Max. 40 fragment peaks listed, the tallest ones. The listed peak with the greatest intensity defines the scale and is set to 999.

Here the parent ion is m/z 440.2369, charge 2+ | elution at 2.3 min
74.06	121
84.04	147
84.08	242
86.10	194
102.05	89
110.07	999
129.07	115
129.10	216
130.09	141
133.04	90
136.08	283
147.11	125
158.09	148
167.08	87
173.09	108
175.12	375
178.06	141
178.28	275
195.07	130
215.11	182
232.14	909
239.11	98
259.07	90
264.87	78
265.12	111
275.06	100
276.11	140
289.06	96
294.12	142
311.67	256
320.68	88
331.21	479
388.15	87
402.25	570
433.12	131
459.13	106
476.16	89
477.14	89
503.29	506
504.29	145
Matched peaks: 74.06 -> a1+, 136.08 -> imm(Y), 158.09 -> y1-NH3+, 175.12 -> y1+, 215.11 -> y2-NH3+, 232.14 -> y2+, 265.12 -> b2+, 331.21 -> y3+, 402.25 -> y4+
Matches:
1. TYNVAVGR	firm
Mods: none | Monoisotopic mass: 878.4610 Da | Error: -2.0 ppm | Intensity explained: 37% | Bonds covered: 5 of 7 | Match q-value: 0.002 | Source protein: Profilin-2 (PFN2, P35080) | Location: 98-105 | Organism: Homo sapiens | Observed mass: 878.459 Da | Residues whose order the peaks leave open: T1-Y2, N3-V4

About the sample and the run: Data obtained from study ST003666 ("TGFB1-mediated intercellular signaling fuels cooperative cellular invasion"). The sample under study is from Homo sapiens. The proteins had been digested by trypsin. Run on Thermo Orbitrap Fusion Lumos Tribrid, fragmented with HCD.